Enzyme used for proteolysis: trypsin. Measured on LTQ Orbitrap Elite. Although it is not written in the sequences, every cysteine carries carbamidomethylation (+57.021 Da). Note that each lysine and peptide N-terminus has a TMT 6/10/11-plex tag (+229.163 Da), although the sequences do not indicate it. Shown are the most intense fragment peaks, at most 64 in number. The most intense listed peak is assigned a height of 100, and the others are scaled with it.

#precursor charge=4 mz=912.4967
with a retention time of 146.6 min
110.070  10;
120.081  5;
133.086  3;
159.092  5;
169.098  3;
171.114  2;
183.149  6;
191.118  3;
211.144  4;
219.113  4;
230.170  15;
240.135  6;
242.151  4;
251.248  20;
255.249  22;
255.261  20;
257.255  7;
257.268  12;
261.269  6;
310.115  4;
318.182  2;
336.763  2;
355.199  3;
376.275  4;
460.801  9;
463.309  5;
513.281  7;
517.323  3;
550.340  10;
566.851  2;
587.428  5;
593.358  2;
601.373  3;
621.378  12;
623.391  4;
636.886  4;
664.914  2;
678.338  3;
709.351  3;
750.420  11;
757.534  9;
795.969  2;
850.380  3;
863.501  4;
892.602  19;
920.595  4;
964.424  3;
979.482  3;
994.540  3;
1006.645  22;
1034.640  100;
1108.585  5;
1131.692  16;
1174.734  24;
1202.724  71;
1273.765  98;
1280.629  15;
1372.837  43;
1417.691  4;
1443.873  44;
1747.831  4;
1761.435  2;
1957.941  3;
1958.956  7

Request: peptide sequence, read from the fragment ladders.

At charge 4+, a precursor m/z of 912.4967 gives a neutral mass of 3645.958 Da.

The y series is read from the C-terminus and starts from water plus a proton (19.018):
y1 376.275: +357.257 = K(+229.16)
y2 463.309: +87.034 = S
y3 550.340: +87.031 = S
y4 621.378: +71.038 = A
y5 750.420: +129.042 = E
y6 863.501: +113.081 = L/I
y7 994.540: +131.039 = M
y8 1108.585: +114.045 = N
y10 1280.629: +172.044 = possibly D + G (order not shown)
y11 1417.691: +137.062 = H
y(n) 1747.831: +330.140 = residues not identified by this step
What is left from the last y ion to MH+: 1899.13 = residues not identified by this step

The b series is read from the N-terminus and starts from a proton (1.007):
b1 587.428: +586.421 = K(+229.16) with the terminal +229.16
b3 757.534: +170.106 = possibly A + V, or G + L/I (order not shown)
b4 920.595: +163.061 = Y
b5 1034.640: +114.045 = N
b6 1131.692: +97.052 = P
b7 1202.724: +71.032 = A
b8 1273.765: +71.041 = A
b9 1372.837: +99.072 = V
b10 1443.873: +71.036 = A

Given the precursor mass, the b ion at 1443.873 and the y ion at 1747.831 break bonds that are 456.27 apart: residues not identified by this step

Putting the steps together: K[170.106 Da]YNPAAVA[456.27 Da][330.140 Da]H[172.044 Da]NMLEASSK. This is not a full sequence. L = Leu or Ile.

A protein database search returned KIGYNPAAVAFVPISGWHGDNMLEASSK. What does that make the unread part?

IG accounts for the 170.106 gap (calc. 170.106).
FVPI accounts for the 456.27 gap (calc. 456.274).
SGW accounts for the 330.140 gap (calc. 330.133).
GD accounts for the 172.044 gap (calc. 172.048).
Calculated mass 3645.959 Da; observed 3645.958 Da.

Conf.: confident
Fragment annotation:
H immonium: 110.070
F immonium: 120.081
W immonium: 159.092
int. PA: 169.098
int. IG: 171.114
int. PI-CO: 183.149
int. AF-CO: 191.118
int. PI: 211.144
int. AF: 219.113
intact tag: 230.170
int. PAA: 240.135
int. AAV: 242.151
int. HGD: 310.115
int. VAF: 318.182
int. PISG: 355.199
y1: 376.275
b4^2: 460.801
y2: 463.309
y3: 550.340
b1: 587.428
b7-NH3^2: 593.358
y4: 621.378
int. PISGWH: 678.338
y11^2: 709.351
y5: 750.420
b3: 757.534
b11^2: 795.969
y6: 863.501
a4: 892.602
b4: 920.595
y16^2: 979.482
y7: 994.540
a5: 1006.645
b5: 1034.640
y8: 1108.585
b6: 1131.692
a7: 1174.734
b7: 1202.724
b8: 1273.765
y10: 1280.629
b9: 1372.837
y11: 1417.691
b10: 1443.873
y14: 1747.831